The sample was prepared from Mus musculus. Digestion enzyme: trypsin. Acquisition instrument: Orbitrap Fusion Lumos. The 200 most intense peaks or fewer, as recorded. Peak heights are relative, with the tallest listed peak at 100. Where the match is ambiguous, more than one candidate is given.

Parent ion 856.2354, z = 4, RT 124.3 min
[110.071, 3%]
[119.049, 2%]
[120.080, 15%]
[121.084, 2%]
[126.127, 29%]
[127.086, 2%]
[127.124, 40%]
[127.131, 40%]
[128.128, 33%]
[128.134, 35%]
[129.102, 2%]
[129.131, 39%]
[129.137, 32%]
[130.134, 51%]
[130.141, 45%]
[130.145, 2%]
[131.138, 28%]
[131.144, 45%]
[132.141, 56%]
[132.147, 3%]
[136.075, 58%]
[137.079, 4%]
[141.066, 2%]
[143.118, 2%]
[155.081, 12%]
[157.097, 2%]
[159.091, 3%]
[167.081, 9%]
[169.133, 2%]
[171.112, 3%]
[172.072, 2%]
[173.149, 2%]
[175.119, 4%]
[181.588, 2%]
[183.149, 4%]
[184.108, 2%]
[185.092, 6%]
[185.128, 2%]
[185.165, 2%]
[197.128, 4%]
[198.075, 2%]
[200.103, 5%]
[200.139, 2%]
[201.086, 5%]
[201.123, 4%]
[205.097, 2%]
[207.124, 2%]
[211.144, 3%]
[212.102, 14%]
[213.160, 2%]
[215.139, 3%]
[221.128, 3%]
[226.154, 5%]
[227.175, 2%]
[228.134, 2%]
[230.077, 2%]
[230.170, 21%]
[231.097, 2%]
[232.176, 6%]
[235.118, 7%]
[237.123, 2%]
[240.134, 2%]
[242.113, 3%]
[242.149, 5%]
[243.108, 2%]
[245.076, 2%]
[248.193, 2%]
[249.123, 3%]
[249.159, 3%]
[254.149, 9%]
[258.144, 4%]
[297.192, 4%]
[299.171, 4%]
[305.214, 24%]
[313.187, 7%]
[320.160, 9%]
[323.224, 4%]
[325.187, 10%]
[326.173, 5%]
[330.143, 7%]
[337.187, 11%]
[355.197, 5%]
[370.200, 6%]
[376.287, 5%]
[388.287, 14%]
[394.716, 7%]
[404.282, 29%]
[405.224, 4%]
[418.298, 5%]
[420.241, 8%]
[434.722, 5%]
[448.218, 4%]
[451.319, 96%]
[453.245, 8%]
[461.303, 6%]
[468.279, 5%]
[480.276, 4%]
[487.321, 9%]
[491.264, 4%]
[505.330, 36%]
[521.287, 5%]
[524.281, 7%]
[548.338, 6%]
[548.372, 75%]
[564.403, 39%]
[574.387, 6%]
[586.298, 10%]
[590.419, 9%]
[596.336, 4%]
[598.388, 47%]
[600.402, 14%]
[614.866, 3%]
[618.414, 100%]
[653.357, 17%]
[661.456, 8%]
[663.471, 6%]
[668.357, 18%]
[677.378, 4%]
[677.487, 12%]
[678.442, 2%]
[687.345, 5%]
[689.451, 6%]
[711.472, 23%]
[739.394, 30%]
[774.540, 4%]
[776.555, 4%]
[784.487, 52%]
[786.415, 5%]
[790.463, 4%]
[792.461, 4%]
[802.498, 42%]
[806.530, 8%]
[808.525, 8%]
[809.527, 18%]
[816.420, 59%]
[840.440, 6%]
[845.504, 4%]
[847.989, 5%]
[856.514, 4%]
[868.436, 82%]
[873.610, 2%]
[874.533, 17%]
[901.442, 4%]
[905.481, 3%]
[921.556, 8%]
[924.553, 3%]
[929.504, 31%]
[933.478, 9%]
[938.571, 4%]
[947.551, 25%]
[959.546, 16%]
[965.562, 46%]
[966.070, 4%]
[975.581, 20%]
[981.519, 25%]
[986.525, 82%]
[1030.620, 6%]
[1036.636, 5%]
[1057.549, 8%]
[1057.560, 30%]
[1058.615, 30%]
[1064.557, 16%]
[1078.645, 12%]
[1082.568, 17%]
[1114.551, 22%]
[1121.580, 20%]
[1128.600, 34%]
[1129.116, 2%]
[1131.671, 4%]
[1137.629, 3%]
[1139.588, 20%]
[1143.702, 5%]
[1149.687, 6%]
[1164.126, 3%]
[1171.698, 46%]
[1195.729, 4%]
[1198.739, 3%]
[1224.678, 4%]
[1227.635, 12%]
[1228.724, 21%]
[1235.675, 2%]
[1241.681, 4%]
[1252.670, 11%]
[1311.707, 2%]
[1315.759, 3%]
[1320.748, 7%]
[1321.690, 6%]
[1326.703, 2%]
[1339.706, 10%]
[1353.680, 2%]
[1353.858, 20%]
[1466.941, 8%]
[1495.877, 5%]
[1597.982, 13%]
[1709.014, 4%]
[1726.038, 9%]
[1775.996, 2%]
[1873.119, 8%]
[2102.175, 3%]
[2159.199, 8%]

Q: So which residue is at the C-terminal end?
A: Residue: lysine (K).

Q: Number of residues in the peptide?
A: 23 amino acid residues.

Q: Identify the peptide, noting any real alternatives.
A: [+304.2071]-VTLPSYLANGGDGFQMIK[+304.2071]DELLK[+304.2071], high

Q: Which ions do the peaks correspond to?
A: y1 at 451.319; y2 at 564.403; y3 at 677.487; y4 at 806.530; y5 at 921.556; y6 at 1353.858; y7 at 1466.941; y8 at 1597.982; y9 at 1726.038; y10 at 1873.119; y13 at 2102.175; y14 at 2159.199; b1 at 404.282; b2 at 505.330; b3 at 618.414; b5 at 802.498; b6 at 965.562; b7 at 1078.645; b8 at 1149.687; b10 at 1320.748; y9-NH3 at 1709.014; y16-NH3²⁺ at 1164.126; b2-H2O at 487.321; b3-H2O at 600.402; b5-H2O at 784.487; b6-H2O at 947.551; b8-H2O at 1131.671; a1 at 376.287; a3 at 590.419; int. GGD at 230.077; int. ANG at 243.108; int. LAN at 299.171; int. K[+304.2071]DE at 677.378; int. IK[+304.2071]DE at 790.463; int. MIK[+304.2071]D at 792.461; imm F at 120.080; imm Y at 136.075; whole tag at 305.214; reporter ion at 126.127; reporter ion at 127.124; reporter ion at 127.131; reporter ion at 128.128; reporter ion at 128.134; reporter ion at 129.131; reporter ion at 129.137; reporter ion at 130.134; reporter ion at 130.141; reporter ion at 130.145; reporter ion at 131.138; reporter ion at 131.144; reporter ion at 132.141; reporter ion at 132.147; imm F isotope at 121.084; imm Y isotope at 137.079

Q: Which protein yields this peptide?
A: 5'-nucleotidase (Nt5e, Q61503), residues 497 to 519.

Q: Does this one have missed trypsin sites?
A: Missed cleavage count: 1; located after K18.

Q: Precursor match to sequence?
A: Calculated m/z: 856.2360; error: -0.7 ppm.

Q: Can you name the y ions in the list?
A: y1, y2, y3, y4, y5, y6, y7, y8, y9, y10, y13 and y14.